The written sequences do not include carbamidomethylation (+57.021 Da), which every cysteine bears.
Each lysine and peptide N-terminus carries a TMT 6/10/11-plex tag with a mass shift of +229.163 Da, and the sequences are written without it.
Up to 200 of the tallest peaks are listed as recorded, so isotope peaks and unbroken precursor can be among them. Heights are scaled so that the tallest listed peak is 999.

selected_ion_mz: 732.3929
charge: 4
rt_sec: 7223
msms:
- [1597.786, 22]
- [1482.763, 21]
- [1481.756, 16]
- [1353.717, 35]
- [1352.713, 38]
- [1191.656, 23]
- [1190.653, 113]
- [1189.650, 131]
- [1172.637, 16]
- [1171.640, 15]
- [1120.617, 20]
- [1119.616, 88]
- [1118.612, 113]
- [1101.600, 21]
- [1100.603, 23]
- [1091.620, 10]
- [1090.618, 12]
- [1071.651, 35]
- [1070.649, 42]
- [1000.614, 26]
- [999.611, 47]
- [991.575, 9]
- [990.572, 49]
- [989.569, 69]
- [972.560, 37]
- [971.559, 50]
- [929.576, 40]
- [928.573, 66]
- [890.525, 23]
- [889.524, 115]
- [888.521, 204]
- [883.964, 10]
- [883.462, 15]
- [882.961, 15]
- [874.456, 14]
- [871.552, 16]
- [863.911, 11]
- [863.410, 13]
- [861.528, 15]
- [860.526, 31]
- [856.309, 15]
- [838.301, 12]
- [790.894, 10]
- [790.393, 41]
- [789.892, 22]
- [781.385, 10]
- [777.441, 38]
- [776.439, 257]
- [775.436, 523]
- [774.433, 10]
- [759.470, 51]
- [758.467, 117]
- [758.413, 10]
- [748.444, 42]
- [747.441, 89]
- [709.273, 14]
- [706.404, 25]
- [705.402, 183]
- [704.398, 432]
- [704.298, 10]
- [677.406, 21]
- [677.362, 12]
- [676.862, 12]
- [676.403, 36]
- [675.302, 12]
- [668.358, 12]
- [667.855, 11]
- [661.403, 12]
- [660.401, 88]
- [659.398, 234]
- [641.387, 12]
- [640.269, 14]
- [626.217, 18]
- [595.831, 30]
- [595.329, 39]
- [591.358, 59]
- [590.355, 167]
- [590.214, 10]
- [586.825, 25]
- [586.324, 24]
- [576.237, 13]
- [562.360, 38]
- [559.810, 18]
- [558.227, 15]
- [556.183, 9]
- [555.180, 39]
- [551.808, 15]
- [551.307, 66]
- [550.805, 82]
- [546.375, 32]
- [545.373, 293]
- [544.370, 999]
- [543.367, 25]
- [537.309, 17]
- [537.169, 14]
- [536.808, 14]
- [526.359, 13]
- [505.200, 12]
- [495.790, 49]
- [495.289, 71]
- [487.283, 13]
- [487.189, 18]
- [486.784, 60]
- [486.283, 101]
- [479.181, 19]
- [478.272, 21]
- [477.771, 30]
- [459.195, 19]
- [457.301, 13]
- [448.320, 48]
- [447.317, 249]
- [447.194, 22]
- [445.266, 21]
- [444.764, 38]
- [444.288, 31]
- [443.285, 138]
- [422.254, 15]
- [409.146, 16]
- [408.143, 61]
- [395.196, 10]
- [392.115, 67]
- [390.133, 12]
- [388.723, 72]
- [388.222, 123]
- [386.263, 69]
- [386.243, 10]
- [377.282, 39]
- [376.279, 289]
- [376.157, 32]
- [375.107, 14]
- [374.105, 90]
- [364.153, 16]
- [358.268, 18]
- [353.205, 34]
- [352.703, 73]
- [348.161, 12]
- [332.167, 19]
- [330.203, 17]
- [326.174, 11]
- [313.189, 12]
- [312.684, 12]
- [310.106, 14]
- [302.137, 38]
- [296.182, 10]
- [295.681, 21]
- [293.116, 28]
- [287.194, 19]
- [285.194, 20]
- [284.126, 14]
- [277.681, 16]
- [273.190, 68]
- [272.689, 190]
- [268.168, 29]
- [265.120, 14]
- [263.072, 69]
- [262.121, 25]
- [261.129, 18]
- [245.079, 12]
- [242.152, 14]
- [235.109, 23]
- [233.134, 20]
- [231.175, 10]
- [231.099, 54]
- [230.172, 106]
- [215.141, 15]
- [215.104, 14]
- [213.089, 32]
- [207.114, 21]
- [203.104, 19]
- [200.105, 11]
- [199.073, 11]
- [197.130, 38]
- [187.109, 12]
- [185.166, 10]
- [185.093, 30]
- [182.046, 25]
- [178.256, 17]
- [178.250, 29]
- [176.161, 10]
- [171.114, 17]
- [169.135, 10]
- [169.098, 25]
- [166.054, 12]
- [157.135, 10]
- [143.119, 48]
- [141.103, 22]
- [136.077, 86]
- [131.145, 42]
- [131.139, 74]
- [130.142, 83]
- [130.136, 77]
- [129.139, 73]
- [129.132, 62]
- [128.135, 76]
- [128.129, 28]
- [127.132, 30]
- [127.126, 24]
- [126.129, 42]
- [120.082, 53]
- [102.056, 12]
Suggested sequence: GVGFNALTEAYEDM[+15.9949]IAAGIVDPAK (confident)
Modified residues: oxidation on M14
Formula: C125[13C]8H210N28[15N]2O41S
Precursor mass error: +7.7 ppm
Intensity explained: 82%
From protein: Chaperonin GroEL (groEL, B8FNT7)
Protein positions: 472-495
Taxon: Desulfitobacterium hafniense
Precursor neutral mass: 2925.542 Da
Order taken from the database: D13-I15
Fragment matches:
102.056,imm(E)
120.082,imm(F)
126.129,reporter ion
127.126,reporter ion
127.132,reporter ion
128.129,reporter ion
128.135,reporter ion
129.132,reporter ion
129.139,reporter ion
130.136,reporter ion
130.142,reporter ion
131.139,reporter ion
131.145,reporter ion
136.077,imm(Y)
141.103,PA-CO internal
143.119,GI-CO internal
169.098,PA internal
171.114,GI internal
185.093,DP-CO internal
187.109,VD-CO internal
197.130,LT-H2O internal
200.105,AAG internal
203.104,TE-CO internal
207.114,AY-CO internal
213.089,DP internal
215.104,VD internal
215.141,LT internal
230.172,tag ion
231.099,TE internal
231.175,tag ion isotope
233.134,M[+15.9949]I-CO internal
235.109,AY internal
242.152,AGI internal
245.079,ED internal
261.129,M[+15.9949]I internal
262.121,FN internal
263.072,DM[+15.9949] internal
265.120,YE-CO internal
272.689,y_3++
273.190,y_3++ isotope
284.126,DPA internal
287.194,b_1
293.116,YE internal
302.137,TEA internal
313.189,IAAG internal
330.203,y_4++
332.167,M[+15.9949]IA internal
358.268,a_2
364.153,EAY internal
374.105,EDM[+15.9949]-H2O internal
375.107,EDM[+15.9949]-H2O internal isotope
376.157,DM[+15.9949]I internal
376.279,y_1
377.282,y_1 isotope
386.263,b_2
390.133,YED-H2O internal
392.115,EDM[+15.9949] internal
408.143,YED internal
409.146,YED internal isotope
443.285,b_3
444.288,b_3 isotope
447.194,DM[+15.9949]IA internal
447.317,y_2
448.320,y_2 isotope
479.181,AYED internal
505.200,EDM[+15.9949]I internal
526.359,y_3-H2O
544.370,y_3
545.373,y_3 isotope
546.375,y_3 2nd isotope
555.180,YEDM[+15.9949] internal
556.183,YEDM[+15.9949] internal isotope
562.360,a_4
590.355,b_4
591.358,b_4 isotope
641.387,y_4-H2O
659.398,y_4
660.401,y_4 isotope
661.403,y_4 2nd isotope
676.403,a_5
677.406,a_5 isotope
704.398,b_5
705.402,b_5 isotope
706.404,b_5 2nd isotope
747.441,a_6
748.444,a_6 isotope
758.413,b_6-NH3
758.467,y_5
759.470,y_5 isotope
775.436,b_6
776.439,b_6 isotope
777.441,b_6 2nd isotope
860.526,a_7
861.528,a_7 isotope
871.552,y_6
888.521,b_7
889.524,b_7 isotope
890.525,b_7 2nd isotope
928.573,y_7
929.576,y_7 isotope
971.559,b_8-H2O
972.560,b_8-H2O isotope
989.569,b_8
990.572,b_8 isotope
991.575,b_8 2nd isotope
999.611,y_8
1000.614,y_8 isotope
1070.649,y_9
1071.651,y_9 isotope
1090.618,a_9
1091.620,a_9 isotope
1100.603,b_9-H2O
1101.600,b_9-H2O isotope
1118.612,b_9
1119.616,b_9 isotope
1120.617,b_9 2nd isotope
1171.640,b_10-H2O
1172.637,b_10-H2O isotope
1189.650,b_10
1190.653,b_10 isotope
1191.656,b_10 2nd isotope
1352.713,b_11
1353.717,b_11 isotope
1481.756,b_12
1482.763,b_12 isotope

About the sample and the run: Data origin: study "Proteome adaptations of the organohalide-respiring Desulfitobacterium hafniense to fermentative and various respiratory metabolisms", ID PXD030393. The sample comes from Desulfitobacterium hafniense DCB-2. Recorded for this sample: strain: DCB-2; material: cells; extract: OFF-Gel peptide fraction; fraction: 01. Proteolysis was carried out with trypsin. MS2 spectra: HCD, acquired on Orbitrap Fusion Lumos.